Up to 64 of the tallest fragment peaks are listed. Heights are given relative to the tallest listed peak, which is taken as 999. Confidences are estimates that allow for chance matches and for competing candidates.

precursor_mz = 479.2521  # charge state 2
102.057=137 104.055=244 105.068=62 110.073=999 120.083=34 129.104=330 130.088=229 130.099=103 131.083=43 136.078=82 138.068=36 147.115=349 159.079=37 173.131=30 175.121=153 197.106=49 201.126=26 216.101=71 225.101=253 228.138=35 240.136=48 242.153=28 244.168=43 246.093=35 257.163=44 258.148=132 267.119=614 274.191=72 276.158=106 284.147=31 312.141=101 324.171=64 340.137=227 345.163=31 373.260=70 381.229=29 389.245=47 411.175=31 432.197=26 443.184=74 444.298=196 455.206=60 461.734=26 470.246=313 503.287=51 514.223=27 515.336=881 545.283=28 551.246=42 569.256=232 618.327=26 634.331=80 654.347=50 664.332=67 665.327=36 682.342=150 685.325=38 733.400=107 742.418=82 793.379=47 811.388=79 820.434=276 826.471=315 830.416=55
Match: VSMNHLEK
Probability: 95%
Competing matches: none close
PTMs: none
Monoisotopic mass: 956.4750 Da
Precursor error: +15.3 ppm
Share of listed intensity explained: 43%
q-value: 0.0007
From protein: MobP2 family relaxase (mobP2, A0AAW9K7F8)
Location: 148-155
Species: Carnobacterium maltaromaticum
Order taken from the database: V1-N4
Marked peaks: 147.12 y1; 276.16 y2; 389.25 y3; 432.20 b4; 569.26 b5; 682.34 b6; 811.39 b7; 129.10 y1-H2O; 130.09 y1-NH3; 258.15 y2-H2O; 551.25 b5-H2O; 664.33 b6-H2O; 793.38 b7-H2O; 654.35 a6; 470.25 precursor-H2O²⁺; 102.06 imm E; 104.06 imm M; 110.07 imm H

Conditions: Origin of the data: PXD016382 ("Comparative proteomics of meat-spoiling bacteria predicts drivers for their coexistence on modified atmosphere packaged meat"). Sample conditions: material: bacterial cells; medium: meat simulation medium; time: exponential growth phase. Digest: trypsin. The instrument in this experiment was Q Exactive HF-X; ions were fragmented by HCD.